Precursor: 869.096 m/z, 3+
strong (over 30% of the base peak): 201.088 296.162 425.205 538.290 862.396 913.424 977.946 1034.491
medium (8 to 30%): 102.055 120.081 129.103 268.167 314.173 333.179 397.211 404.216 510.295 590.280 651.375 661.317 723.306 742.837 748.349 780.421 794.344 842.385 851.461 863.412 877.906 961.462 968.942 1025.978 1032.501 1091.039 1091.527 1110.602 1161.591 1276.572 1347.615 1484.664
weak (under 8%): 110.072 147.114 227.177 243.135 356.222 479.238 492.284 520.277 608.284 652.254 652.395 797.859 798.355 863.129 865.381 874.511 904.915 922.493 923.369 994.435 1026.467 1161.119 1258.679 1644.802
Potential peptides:
- [Gln->pyro-Glu]-QLAELLEAAAQHADEAVNSAGEAGEK, 0.90
Monoisotopic mass: 2604.2304 Da
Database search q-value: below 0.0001
Interpreted peaks: 147.114 y1+; 333.179 y3+; 404.216 y4+; 590.280 y6+; 661.317 y7+; 748.349 y8+; 862.396 y9+; 961.462 y10+; 1032.501 y11+; 1276.572 y13+; 1347.615 y14+; 1484.664 y15+; 742.837 y15++; 842.385 y17++; 877.906 y18++; 913.424 y19++; 977.946 y20++; 1034.491 y21++; 1091.039 y22++; 296.162 b3+; 425.205 b4+; 538.290 b5+; 651.375 b6+; 780.421 b7+; 851.461 b8+; 922.493 b9+; 1644.802 b16+; 129.103 y1-H2O+; 797.859 y16-H2O++; 798.355 y16-NH3++; 904.915 y19-NH3++; 968.942 y20-H2O++; 1025.978 y21-NH3++; 520.277 b5-H2O+; 268.167 a3+; 397.211 a4+; 510.295 a5+; 863.412 precursor-NH3+++; 201.088 int(AE); 227.177 int(LL); 243.135 int(EL); 314.173 int(LAE); 356.222 int(ELL); 102.055 immonium E; 110.072 immonium H

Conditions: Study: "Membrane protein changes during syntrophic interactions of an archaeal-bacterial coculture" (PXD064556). Species in the dataset: Nitratidesulfovibrio vulgaris str. Hildenborough and Methanococcus maripaludis S2. Sample details: material: whole cells; medium: CCMA medium, anaerobic, 37 °C; time: stationary phase. Proteolysis was carried out with trypsin. The fragmentation method was HCD, and the measurements were made on Orbitrap Exploris 480.